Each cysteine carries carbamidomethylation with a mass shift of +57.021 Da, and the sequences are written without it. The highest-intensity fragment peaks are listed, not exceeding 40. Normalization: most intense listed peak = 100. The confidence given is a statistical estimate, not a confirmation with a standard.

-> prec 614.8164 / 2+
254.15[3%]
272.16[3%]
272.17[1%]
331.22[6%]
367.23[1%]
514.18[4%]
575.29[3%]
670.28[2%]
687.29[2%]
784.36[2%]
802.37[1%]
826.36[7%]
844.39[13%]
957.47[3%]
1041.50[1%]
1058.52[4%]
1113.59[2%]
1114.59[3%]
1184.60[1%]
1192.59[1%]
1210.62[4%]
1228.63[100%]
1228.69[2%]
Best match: GLTLPGDEDRR
Reliability: 99%
Competing matches: none
Formula: C50H85N17O19
Monoisotopic mass: 1227.6208 Da
Mass error: -2.0 ppm
Matched intensity: 84%
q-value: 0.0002
Source protein: 2-oxoglutarate dehydrogenase E1 component (sucA, A0A0H3C4B5)
Organism: Caulobacter vibrioides
Observed mass: 1227.618 Da
Cleavage: one end was not made by the enzyme
Order taken from the database: G1-L2, P5-D7, E8-D9
Annotated peaks:
- 331.22: y2
- 575.29: y4
- 844.39: y7
- 957.47: y8
- 1058.52: y9
- 272.16: b3
- 1041.50: y9-NH3
- 254.15: b3-H2O
- 367.23: b4-H2O
- 1228.63: precursor
- 514.18: internal PGDED
- 670.28: internal PGDEDR

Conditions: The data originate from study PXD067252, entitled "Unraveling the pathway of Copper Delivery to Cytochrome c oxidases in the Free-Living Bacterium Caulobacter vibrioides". This sample is of Caulobacter vibrioides NA1000 origin. Sample details: strain: NA1000; material: whole cells. The protein sample was treated with trypsin for digestion. Mass spectrometer: timsTOF Pro.